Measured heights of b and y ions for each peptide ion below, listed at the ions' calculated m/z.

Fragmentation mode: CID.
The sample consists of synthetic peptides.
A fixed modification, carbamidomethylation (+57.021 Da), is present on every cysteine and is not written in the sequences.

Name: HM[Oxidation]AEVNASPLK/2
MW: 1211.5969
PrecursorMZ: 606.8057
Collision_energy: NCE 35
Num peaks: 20
285.102 27 b2
356.139 3 b3
357.250 30 y3
428.685 10 b8(2+)
444.282 13 y4
477.211 7 b9(2+)
485.181 10 b4
515.319 10 y5
533.753 3 b10(2+)
538.276 23 y10(2+)
584.250 20 b5
629.362 13 y6
698.293 7 b6
728.430 13 y7
769.330 10 b7
856.362 27 b8
857.473 23 y8
928.510 100 y9
1066.499 13 b10
1075.545 37 y10

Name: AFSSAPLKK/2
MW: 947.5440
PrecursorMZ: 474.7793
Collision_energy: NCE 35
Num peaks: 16
147.113 7 y1
219.113 25 b2
275.208 3 y2
306.145 7 b3
365.727 27 y7(2+)
388.292 1 y3
393.177 2 b4
401.727 3 b8(2+)
439.261 25 y8(2+)
464.214 5 b5
485.345 21 y4
556.382 25 y5
643.414 30 y6
674.351 2 b7
730.446 100 y7
802.446 6 b8

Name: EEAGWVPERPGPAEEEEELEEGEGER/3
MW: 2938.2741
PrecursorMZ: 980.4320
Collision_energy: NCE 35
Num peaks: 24
361.183 2 y3
527.751 4 b9(2+)
547.247 4 y5
573.230 3 b5
672.299 9 b6
676.290 4 y6
805.332 6 y7
918.416 3 y8
943.400 6 y17(2+)
946.919 2 b17(2+)
1021.451 3 y18(2+)
1047.459 2 y9
1054.495 3 b9
1067.982 3 b19(2+)
1132.503 2 b20(2+)
1134.499 100 y20(2+)
1176.501 2 y10
1184.033 25 y21(2+)
1197.024 3 b21(2+)
1277.072 4 y22(2+)
1290.056 2 b23(2+)
1305.622 5 b12
1341.102 2 y24(2+)
1383.089 2 b25(2+)

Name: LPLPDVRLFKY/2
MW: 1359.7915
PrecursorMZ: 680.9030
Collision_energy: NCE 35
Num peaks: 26
211.144 16 b2
310.176 7 y2
324.228 19 b3
413.253 4 y6(2+)
421.281 2 b4
452.784 1 b8(2+)
457.245 2 y3
470.766 2 y7(2+)
519.293 40 y8(2+)
526.319 2 b9(2+)
536.308 22 b5
570.329 3 y4
575.835 41 y9(2+)
590.366 100 b10(2+)
624.361 53 y10(2+)
635.376 8 b6
726.430 6 y5
791.477 4 b7
825.498 42 y6
904.561 4 b8
940.525 5 y7
1037.578 95 y8
1051.630 16 b9
1150.662 17 y9
1179.725 4 b10
1247.715 2 y10

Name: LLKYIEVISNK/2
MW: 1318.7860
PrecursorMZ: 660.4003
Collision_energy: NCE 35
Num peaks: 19
227.175 3 b2
261.156 2 y2
348.188 14 y3
355.270 5 b3
461.272 11 y4
518.334 23 b4
547.316 100 y9(2+)
560.340 13 y5
603.858 17 y10(2+)
631.418 13 b5
689.383 23 y6
760.460 8 b6
802.467 41 y7
859.529 9 b7
965.530 82 y8
972.613 16 b8
1059.645 3 b9
1093.625 19 y9
1173.688 2 b10

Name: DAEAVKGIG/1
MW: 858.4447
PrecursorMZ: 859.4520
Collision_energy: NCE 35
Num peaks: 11
316.114 4 b3
374.240 12 y4
387.151 21 b4
473.308 5 y5
486.219 35 b5
544.345 4 y6
614.314 5 b6
671.336 23 b7
673.388 2 y7
744.425 12 y8
784.420 100 b8

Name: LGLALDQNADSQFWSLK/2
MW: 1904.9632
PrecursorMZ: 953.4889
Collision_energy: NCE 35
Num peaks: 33
284.197 2 b3
347.229 44 y3
355.234 19 b4
468.318 19 b5
533.308 46 y4
541.269 1 y9(2+)
583.345 27 b6
598.291 5 y10(2+)
662.320 5 y11(2+)
680.377 57 y5
711.404 18 b7
719.833 2 y12(2+)
776.376 12 y13(2+)
808.435 43 y6
811.894 21 y14(2+)
825.446 11 b8
868.436 15 y15(2+)
895.467 67 y7
896.484 63 b9
1010.494 81 y8
1011.511 78 b10
1081.531 68 y9
1098.543 9 b11
1195.574 81 y10
1226.601 20 b12
1323.633 51 y11
1373.670 24 b13
1438.660 100 y12
1551.744 32 y13
1559.749 33 b14
1622.781 3 y14
1646.781 5 b15
1759.865 6 b16

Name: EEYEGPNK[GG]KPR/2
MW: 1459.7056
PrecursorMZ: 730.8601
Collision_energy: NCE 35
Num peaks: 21
259.092 5 b2
272.172 34 y2
400.267 30 y3
422.156 8 b3
427.254 11 y6(2+)
455.764 64 y7(2+)
520.286 6 y8(2+)
551.198 2 b4
601.817 82 y9(2+)
608.220 6 b5
642.405 12 y4
643.804 1 b10(2+)
666.339 14 y10(2+)
756.448 6 y5
819.316 2 b7
853.500 44 y6
910.522 100 y7
1039.564 24 y8
1061.453 7 b8
1189.548 13 b9
1286.601 2 b10

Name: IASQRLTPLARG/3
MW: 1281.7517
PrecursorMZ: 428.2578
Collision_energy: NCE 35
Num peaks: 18
185.128 16 b2
257.161 38 y5(2+)
303.178 4 y3
307.685 2 y6(2+)
335.206 3 b6(2+)
364.227 2 y7(2+)
385.730 37 b7(2+)
416.262 17 y4
442.277 1 y8(2+)
490.798 1 b9(2+)
506.307 3 y9(2+)
513.314 65 y5
549.823 100 y10(2+)
556.320 2 b5
585.341 30 y11(2+)
614.362 3 y6
669.404 2 b6
770.452 11 b7

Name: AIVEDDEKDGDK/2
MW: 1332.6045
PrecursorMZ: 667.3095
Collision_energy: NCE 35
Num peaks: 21
284.197 7 b3
319.161 13 y3
413.239 2 b4
434.188 7 y4
461.193 6 y8(2+)
525.715 8 y9(2+)
528.266 3 b5
562.283 9 y5
575.249 100 y10(2+)
594.257 4 b11(2+)
631.791 13 y11(2+)
643.293 7 b6
691.326 13 y6
772.336 4 b7
806.353 12 y7
921.380 28 y8
1015.458 19 b9
1050.422 31 y9
1072.479 2 b10
1149.491 29 y10
1187.506 10 b11

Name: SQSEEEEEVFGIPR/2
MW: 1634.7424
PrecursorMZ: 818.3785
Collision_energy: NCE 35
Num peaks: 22
272.172 56 y2
303.130 1 b3
385.256 13 y3
432.173 2 b4
442.277 46 y4
561.215 3 b5
589.346 59 y5
688.414 19 y6
690.258 5 b6
710.833 3 y12(2+)
774.862 1 y13(2+)
946.499 15 y8
948.343 10 b8
1047.411 32 b9
1075.542 16 y9
1194.480 35 b10
1204.584 12 y10
1251.501 22 b11
1333.627 5 y11
1364.585 100 b12
1420.659 23 y12
1461.638 2 b13

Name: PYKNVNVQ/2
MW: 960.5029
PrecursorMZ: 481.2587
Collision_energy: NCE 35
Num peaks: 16
147.076 34 y1
246.145 22 y2
261.123 17 b2
358.690 2 b6(2+)
360.188 11 y3
389.218 12 b3
408.224 23 b7(2+)
432.732 6 y7(2+)
459.256 44 y4
503.261 7 b4
573.299 6 y5
602.330 27 b5
701.394 53 y6
716.373 23 b6
815.441 100 b7
864.457 19 y7